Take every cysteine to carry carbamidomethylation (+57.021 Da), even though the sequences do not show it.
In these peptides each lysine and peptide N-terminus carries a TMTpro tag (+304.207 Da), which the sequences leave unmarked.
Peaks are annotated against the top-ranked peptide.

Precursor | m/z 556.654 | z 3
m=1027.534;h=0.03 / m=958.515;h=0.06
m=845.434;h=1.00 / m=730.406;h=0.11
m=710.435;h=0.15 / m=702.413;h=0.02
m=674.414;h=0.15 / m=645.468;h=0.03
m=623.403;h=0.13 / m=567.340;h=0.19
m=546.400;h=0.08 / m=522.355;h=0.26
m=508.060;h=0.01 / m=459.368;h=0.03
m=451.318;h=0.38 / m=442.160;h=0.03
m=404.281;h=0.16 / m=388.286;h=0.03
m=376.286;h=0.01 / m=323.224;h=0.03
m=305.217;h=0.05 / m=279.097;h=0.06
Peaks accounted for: 279.097 internal-YD, 376.286 a1, 404.281 b1, 442.160 internal-YYD, 451.318 y1, 522.355 y2, 567.340 b2, 623.403 y3, 702.413 a3, 710.435 y4, 730.406 b3, 845.434 b4, 958.515 b5, 1027.534 b6-H2O
Putative IDs:
1. VYYDISTAK | almost certain
Mods: only the fixed ones; Elemental formula: C65[13C]14H124N12[15N]4O22; Monoisotopic mass: 1666.9427 Da; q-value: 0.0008; Protein match: Rho-associated protein kinase 2 (ROCK2, O75116); Observed mass: 1666.940 Da; Residues the ladder does not order: none

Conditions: Species of origin: Homo sapiens. The sample: run type: fraction series; extract: whole proteome (no phospho-enrichment); tmt channels: vehicle (DMSO) or ALK inhibitor (AL1), monoculture or coculture with fibroblasts, 4 replicates each; fraction: 19. Protease for the digest: trypsin. The experiment used Q Exactive as its mass spectrometer.